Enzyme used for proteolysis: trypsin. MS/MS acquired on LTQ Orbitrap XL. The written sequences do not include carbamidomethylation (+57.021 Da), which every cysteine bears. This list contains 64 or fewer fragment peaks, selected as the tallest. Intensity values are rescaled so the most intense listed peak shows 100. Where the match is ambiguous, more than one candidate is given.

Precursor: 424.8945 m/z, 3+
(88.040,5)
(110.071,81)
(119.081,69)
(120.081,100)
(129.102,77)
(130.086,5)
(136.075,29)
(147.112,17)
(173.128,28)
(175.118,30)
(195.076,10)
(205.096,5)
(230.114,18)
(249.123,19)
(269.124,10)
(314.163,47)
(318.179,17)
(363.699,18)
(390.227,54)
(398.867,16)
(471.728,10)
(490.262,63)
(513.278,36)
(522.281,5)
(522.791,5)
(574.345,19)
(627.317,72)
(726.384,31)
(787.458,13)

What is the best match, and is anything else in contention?
TQGFLVHSVER
How sure: 99%

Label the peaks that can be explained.
110.07 = Imm-H | 120.08 = Imm-F | 175.12 = y(1) | 205.10 = int. GF | 230.11 = b(2) | 269.12 = b(3)-H2O | 314.16 = y(5)^2+ | 318.18 = int. GFL | 363.70 = y(6)^2+ | 490.26 = y(4) | 513.28 = y(9)-H2O^2+ | 522.28 = y(9)^2+ | 627.32 = y(5) | 726.38 = y(6)

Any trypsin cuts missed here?
Zero missed sites.

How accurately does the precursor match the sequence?
With a calculated m/z of 424.8947, the error comes to -0.4 ppm.